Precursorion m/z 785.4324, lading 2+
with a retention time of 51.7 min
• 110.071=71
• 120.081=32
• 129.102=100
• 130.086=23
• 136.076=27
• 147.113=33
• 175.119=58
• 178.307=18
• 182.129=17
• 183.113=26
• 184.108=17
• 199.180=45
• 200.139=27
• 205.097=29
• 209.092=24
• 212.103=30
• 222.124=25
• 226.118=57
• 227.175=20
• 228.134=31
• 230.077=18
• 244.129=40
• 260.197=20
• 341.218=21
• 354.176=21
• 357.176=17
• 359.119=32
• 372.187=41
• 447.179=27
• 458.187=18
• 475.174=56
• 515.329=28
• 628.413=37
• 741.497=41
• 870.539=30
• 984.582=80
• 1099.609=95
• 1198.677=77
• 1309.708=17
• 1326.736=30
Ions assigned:
175.119 y1 +R
515.329 y4 +NIL
628.413 y5 +L
741.497 y6 +I
870.539 y7 +E
984.582 y8 +N
1099.609 y9 +D
1198.677 y10 +V
1326.736 y11 +Q
244.129 b2 +DK
372.187 b3 +Q
1309.708 y11-NH3
226.118 b2-H2O
354.176 b3-H2O
199.180 IL-CO internal
200.139 QV-CO internal
227.175 IL internal
228.134 QV internal
230.077 DN internal
341.218 ILN internal
357.176 NEI internal
359.119 DNE internal
458.187 VDNE internal
Assignment: DKQVDNEILNILR (prob. 99%)
Mods: none
Error: -1.3 ppm
Matched intensity: 61%
Bond coverage: 9 of 12
Species: Scylla paramamosain
Observed mass: 1568.850 Da
Order not shown by the fragments: D1-K2, N10-L12

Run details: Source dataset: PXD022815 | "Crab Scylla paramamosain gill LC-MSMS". The material is from Scylla paramamosain. Digestion protease: trypsin. The instrument was Orbitrap Fusion Lumos, and the fragmentation method was HCD.